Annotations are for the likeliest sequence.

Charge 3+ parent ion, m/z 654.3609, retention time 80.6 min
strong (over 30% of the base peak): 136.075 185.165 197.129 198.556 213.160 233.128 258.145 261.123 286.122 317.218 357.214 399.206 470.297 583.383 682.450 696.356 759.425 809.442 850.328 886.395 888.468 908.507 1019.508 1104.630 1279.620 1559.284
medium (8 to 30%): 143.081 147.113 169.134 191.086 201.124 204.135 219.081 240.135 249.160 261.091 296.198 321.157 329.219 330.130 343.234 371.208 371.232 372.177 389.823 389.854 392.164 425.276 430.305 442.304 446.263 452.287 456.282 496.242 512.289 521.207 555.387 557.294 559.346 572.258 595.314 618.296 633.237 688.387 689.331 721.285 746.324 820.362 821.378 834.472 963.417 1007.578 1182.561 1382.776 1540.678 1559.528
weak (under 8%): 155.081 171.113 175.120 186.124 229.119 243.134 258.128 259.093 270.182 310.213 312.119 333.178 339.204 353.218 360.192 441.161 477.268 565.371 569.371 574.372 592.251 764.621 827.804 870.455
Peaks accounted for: 147.113 is y1 | 204.135 is y2 | 317.218 is y3 | 430.305 is y4 | 559.346 is y5 | 688.387 is y6 | 759.425 is y7 | 888.468 is y8 | 1019.508 is y9 | 1182.561 is y10 | 1279.620 is y11 | 213.160 is b2 | 470.297 is b5 | 583.383 is b6 | 682.450 is b7 | 186.124 is y2-H2O | 371.208 is y7-H2O++ | 870.455 is y8-H2O | 452.287 is b5-H2O | 565.371 is b6-H2O | 185.165 is a2 | 442.304 is a5 | 555.387 is a6 | 240.135 is int. LSG-H2O | 258.145 is int. LSG | 270.182 is int. GLV | 310.213 is int. LVP | 312.119 is int. EAE-H2O | 330.130 is int. EAE | 357.214 is int. SGLV | 360.192 is int. VPY | 371.232 is int. ILSG | 372.177 is int. EEI | 392.164 is int. PYM | 521.207 is int. PYME | 721.285 is int. PYMEAE | 136.075 is Y immonium
Hits:
1) VILSGLVPYMEAEEILGK | 0.99
Chemical formula: C90H149N19O27S; Share of listed intensity explained: 43%; Cleavages seen: 14 of 17; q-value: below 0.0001; From protein: Methionine--tRNA ligase (metG, A0A0B7GWC0); Stretches of unproven order: V1-I2, L3-G5
Probable co-eluting peptide: SMEPGMIIPVVITVYADK [z=3] - 219.081 is b2 | 333.178 is y3 | 496.242 is y4 | 633.237 is b6 | 696.356 is y6 | 746.324 is b7 | 809.442 is y7 | 908.507 is y8 | 1007.578 is y9 | 1104.630 is y10

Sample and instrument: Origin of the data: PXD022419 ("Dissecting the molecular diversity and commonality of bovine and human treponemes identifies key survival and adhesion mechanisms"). Conditions of this sample: organism: Treponema phagedenis; material: cell pellet. The protein sample was treated with trypsin for digestion. The data come from Q Exactive.